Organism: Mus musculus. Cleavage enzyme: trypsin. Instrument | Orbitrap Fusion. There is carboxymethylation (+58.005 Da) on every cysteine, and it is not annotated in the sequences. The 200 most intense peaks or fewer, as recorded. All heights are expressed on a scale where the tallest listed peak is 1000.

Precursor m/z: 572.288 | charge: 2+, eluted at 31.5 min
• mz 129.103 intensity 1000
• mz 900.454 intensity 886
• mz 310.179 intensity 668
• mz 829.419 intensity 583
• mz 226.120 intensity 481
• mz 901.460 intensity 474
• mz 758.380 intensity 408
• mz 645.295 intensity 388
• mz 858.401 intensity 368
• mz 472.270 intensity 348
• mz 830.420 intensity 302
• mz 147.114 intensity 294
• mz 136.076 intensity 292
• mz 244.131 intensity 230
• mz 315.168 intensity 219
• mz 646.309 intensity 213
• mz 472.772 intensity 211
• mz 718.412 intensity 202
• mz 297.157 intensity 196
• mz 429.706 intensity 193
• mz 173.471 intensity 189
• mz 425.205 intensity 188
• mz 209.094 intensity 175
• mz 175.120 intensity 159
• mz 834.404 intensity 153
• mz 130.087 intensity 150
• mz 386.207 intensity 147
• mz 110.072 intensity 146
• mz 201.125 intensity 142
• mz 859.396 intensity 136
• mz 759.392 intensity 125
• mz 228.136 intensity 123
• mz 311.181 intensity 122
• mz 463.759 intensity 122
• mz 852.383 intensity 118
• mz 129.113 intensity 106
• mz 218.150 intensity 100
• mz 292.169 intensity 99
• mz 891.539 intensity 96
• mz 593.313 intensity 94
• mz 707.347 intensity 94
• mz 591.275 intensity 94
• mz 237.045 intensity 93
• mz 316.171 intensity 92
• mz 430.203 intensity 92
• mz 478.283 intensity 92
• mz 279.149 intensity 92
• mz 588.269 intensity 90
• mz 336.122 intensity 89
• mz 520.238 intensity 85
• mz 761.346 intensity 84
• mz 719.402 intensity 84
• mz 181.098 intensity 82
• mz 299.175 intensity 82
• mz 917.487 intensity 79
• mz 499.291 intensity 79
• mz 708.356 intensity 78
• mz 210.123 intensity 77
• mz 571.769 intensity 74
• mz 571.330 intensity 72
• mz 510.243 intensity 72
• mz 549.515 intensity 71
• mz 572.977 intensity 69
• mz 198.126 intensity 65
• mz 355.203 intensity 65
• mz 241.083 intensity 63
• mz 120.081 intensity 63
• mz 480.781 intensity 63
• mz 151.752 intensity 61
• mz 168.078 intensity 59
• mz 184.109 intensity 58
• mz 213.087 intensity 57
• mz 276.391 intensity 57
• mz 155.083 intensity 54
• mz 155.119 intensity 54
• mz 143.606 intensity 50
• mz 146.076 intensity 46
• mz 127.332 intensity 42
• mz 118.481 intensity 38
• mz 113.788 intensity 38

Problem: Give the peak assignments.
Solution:
y1-H2O: 129.103
y1-NH3: 130.087
imm. Y: 136.076
y1: 147.114
b2-H2O: 226.120
b2: 244.131
y2-H2O: 292.169
b3-H2O: 297.157
y2: 310.179
y2 13C: 311.181
b3: 315.168
b3 13C: 316.171
int GYD: 336.122
b4: 386.207
y3: 425.205
b5: 499.291
y4: 588.269
y5: 645.295
y6: 758.380
y7: 829.419
y7 13C: 830.420
b8: 834.404
y8: 900.454
y8 13C: 901.460

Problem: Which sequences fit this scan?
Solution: DKAALGYDYK - confident

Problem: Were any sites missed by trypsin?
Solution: 1; cleavage was missed after K2.

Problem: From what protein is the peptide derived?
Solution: Hematopoietic lineage cell-specific protein (Hcls1, P49710), residues 169 to 178.

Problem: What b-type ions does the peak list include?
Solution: b2, b3, b4, b5 and b8.

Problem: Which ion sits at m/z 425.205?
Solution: The peak at m/z 425.205 comes from y3, that is, the last 3 residues (DYK), charge 1+.